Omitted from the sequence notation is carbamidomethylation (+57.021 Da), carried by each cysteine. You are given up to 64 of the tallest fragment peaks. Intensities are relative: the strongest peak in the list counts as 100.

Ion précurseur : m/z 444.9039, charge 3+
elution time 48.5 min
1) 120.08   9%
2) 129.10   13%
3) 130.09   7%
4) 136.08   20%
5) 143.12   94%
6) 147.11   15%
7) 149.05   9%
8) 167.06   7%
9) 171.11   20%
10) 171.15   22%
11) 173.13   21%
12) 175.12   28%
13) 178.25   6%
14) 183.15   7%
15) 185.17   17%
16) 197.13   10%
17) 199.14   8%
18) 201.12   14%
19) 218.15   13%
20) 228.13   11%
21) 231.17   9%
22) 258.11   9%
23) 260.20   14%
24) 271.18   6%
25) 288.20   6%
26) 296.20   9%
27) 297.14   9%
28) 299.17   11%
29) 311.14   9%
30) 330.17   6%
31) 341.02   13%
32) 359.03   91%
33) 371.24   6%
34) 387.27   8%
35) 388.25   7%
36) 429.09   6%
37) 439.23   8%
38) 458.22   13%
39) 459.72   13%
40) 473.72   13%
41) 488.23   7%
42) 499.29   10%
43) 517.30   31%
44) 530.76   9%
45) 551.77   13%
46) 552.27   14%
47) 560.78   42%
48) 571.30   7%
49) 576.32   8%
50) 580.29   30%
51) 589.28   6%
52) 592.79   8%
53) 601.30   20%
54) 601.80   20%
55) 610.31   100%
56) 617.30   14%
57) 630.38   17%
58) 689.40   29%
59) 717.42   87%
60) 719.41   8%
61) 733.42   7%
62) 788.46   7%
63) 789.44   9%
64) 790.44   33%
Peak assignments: y1+ = 175.12, a2+ = 185.17, y2-NH3+ = 271.18, y2+ = 288.20, y3+ = 387.27, parent-NH3+++ = 439.23, y8-NH3++ = 488.23, y9-H2O++ = 551.77, y9-NH3++ = 552.27, y9++ = 560.78, y10-H2O++ = 601.30, y10-NH3++ = 601.80, y10++ = 610.31
Candidate peptides:
1. IVQNQVPEVLR plus a calcium ion in place of two protons (+37.947 Da), site not determined: probable, 90%

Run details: Biological source: Moorella thermoacetica ATCC 39073. Recorded for this sample: strain: ATCC 39073. The digest was prepared with trypsin. Mass spectrometer Orbitrap Fusion Lumos, fragmentation HCD.